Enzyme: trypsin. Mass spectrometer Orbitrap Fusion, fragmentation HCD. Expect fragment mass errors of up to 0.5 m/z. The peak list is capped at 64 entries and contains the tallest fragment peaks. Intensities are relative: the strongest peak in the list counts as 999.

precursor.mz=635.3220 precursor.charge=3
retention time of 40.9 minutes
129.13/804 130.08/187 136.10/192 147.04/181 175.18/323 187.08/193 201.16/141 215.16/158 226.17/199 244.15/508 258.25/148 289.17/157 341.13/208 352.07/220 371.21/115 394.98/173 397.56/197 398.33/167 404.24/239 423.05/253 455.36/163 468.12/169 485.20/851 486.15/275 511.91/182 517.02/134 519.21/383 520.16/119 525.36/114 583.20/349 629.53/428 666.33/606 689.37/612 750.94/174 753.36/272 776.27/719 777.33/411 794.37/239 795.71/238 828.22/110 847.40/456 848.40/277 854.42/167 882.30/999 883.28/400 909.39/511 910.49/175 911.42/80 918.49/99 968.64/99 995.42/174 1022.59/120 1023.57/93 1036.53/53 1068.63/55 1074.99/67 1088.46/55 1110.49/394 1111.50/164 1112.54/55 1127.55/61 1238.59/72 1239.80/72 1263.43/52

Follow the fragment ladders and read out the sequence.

The 3+ precursor ion, m/z 635.3220, has neutral mass 1902.944 Da.

y series, read from the C-terminus, starting from water plus a proton (19.018):
y1 175.18: +156.16 = R
y3 404.24: +229.06 = possibly D + N, or K/Q + T (order not shown)
y4 519.21: +114.97 = D
y5 666.33: +147.12 = F
y6 794.37: +128.04 = K/Q
y7 909.39: +115.02 = D
y8 1022.59: +113.20 = L/I
Step from the final y ion to the whole peptide (MH+): 881.36 = a gap of unknown composition

From the N-terminus, the b series, with one proton (1.007) as its origin:
b2 215.16: +214.15 = possibly D + V, or L/I + T (order not shown)
b3 371.21: +156.05 = R
b4 468.12: +96.91 = P
b5 583.20: +115.08 = D
b7 753.36: +170.16 = possibly A + V, or G + L/I (order not shown)
b8 882.30: +128.94 = E
b9 995.42: +113.12 = L/I
b10 1110.49: +115.07 = D
b11 1238.59: +128.10 = K/Q

From these steps alone: {214.15}RPD{170.16}ELD(K/Q)FD{229.06}R. Read L as L or I.

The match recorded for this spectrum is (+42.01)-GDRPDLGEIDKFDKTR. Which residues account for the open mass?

214.15: (+42.01)-GD, 214.059 by calculation
170.16: LG, 170.106 by calculation
229.06: KT, 229.143 by calculation
The peptide's calculated mass is 1902.944 Da.

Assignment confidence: 0.99
Ions assigned: y1 175.18; a2 187.08; b2 215.16; b3 371.21; y3 404.24; y7^2 455.36; b4 468.12; y8^2 511.91; y4 519.21; y4 isotope 520.16; b5 583.20; p-H2O^3 629.53; y5 666.33; b13^2 750.94; b7 753.36; y6 794.37; b8 882.30; b8 isotope 883.28; y7 909.39; y7 isotope 910.49; b9 995.42; y8 1022.59; y8 isotope 1023.57; b10 1110.49; b10 isotope 1111.50; b11 1238.59